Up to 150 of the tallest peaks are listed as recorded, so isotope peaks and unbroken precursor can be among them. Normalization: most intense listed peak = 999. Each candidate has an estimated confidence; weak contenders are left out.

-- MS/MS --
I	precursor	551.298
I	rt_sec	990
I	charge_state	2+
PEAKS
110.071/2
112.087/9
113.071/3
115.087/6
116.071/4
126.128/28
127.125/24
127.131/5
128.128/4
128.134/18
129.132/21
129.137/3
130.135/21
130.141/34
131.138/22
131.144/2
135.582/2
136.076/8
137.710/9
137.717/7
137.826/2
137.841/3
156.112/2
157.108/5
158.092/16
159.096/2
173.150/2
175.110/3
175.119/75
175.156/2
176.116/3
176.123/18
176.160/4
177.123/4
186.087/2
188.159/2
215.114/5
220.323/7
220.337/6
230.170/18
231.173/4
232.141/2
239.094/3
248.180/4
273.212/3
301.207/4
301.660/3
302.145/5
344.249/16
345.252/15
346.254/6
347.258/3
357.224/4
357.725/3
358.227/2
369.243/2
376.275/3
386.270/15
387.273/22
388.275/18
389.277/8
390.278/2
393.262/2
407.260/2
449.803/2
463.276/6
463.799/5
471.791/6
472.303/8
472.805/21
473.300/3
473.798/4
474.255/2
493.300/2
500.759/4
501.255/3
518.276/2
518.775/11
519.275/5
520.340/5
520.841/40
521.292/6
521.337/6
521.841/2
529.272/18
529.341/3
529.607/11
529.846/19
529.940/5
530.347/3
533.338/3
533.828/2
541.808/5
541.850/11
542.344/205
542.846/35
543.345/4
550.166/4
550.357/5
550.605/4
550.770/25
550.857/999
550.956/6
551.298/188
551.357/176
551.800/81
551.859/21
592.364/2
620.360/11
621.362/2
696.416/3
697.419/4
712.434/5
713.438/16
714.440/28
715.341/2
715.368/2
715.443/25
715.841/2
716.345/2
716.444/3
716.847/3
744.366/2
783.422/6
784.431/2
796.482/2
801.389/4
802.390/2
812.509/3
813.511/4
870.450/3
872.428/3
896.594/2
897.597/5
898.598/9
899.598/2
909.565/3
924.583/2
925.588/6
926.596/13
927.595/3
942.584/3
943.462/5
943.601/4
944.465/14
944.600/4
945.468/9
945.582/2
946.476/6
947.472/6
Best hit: [TMT6plex]-AGYVYSGR 99%
Modified residues: a TMT 6/10/11-plex tag on the N-terminus; Elemental formula: C47[13C]4H77N12[15N]O14; Monoisotopic mass: 1100.5817 Da; Backbone bonds with an ion: 7 of 7; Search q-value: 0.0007; From protein: MEMO1 family protein DQK91_09800 (amrB, A0A6P1ZI51); Observed mass: 1100.581 Da
Annotation: 551.298 precursor^2 | 551.800 precursor^2 M+1 | 175.119 y_1 | 130.141 tag reporter | 126.128 tag reporter | 127.125 tag reporter | 131.138 tag reporter | 130.135 tag reporter | 129.132 tag reporter | 128.134 tag reporter | 230.170 cleaved tag | 176.123 y_1 M+1 | 158.092 y_1-NH3 | 620.360 b_4 | 112.087 immonium R-NH3 | 136.076 immonium Y | 521.292 b_3 | 783.422 b_5 | 302.145 y_3-NH3 | 215.114 y_2-NH3 | 157.108 y_1-H2O | 127.131 tag reporter | 301.207 b_1 | 128.128 tag reporter | 801.389 y_7 | 231.173 cleaved tag M+1 | 870.450 b_6 | 273.212 a_1 | 129.137 tag reporter | 131.144 tag reporter | 621.362 b_4 M+1 | 493.300 a_3 | 232.141 y_2 | 592.364 a_4 | 784.431 b_5 M+1 | 159.096 y_1-NH3 M+1 | 744.366 y_6 | 802.390 y_7 M+1

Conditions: The sample was taken from Oceanidesulfovibrio marinus. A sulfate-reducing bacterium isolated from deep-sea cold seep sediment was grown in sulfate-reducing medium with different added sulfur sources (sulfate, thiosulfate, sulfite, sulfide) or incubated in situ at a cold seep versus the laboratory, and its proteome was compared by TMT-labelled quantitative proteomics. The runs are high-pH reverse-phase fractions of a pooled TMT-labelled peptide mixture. The peptides result from digestion with trypsin. Fragment spectra were generated by HCD and measured on Q Exactive Plus.